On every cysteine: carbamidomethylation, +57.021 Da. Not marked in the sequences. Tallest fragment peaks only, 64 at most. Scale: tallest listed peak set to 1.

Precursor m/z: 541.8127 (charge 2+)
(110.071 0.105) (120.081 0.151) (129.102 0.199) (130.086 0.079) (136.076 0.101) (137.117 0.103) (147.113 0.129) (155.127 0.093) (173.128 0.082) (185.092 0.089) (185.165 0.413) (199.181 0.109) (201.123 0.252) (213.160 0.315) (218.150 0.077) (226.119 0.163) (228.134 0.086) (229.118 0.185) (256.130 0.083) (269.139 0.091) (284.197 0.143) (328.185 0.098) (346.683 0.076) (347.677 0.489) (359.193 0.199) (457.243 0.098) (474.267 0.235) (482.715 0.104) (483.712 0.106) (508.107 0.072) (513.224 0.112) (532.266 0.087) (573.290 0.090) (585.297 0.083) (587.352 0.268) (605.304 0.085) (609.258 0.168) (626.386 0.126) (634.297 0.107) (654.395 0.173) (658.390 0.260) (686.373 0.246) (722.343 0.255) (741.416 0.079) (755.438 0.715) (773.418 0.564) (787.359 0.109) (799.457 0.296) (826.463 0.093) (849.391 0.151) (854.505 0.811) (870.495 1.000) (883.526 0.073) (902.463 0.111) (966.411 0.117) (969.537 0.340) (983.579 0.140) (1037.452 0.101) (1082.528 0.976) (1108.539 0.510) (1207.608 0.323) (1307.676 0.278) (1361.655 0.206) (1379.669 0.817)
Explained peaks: 155.127 is y1, 654.395 is y6, 755.438 is y7, 854.505 is y8, 969.537 is y9, 229.118 is b2, 328.185 is b3, 137.117 is y1-H2O, 201.123 is a2
Likeliest peptide: LDVTLGDLTK(+8) - almost certain, 99%
PTMs: a heavy SILAC label on K10
Chemical formula: C41[13C]6H83N9[15N]2O17
Calculated monoisotopic mass: 1081.6110 Da
Precursor mass error: -0.2 ppm
Share of listed intensity explained: 19%
Backbone bonds with an ion: 5 of 9
Protein: Phosphatidylinositol 3,4,5-trisphosphate 5-phosphatase 2 (INPPL1, O15357)
Protein positions: 316-325
Protein's organism: Homo sapiens
Observed mass: 1081.611 Da

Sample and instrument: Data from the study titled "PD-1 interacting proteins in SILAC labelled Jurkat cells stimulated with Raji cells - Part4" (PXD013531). This sample is of Homo sapiens origin. The sample: strain: Jurkat T cells with heavy-labelled Raji B cells; material: PD-1-OST affinity-purified complexes from cell lysate; extract: Strep-Tactin affinity purification. The proteins underwent trypsin digestion. The data come from Orbitrap Fusion Lumos. Fragment m/z values are singly charged equivalents where a charge could be assigned, and as recorded otherwise.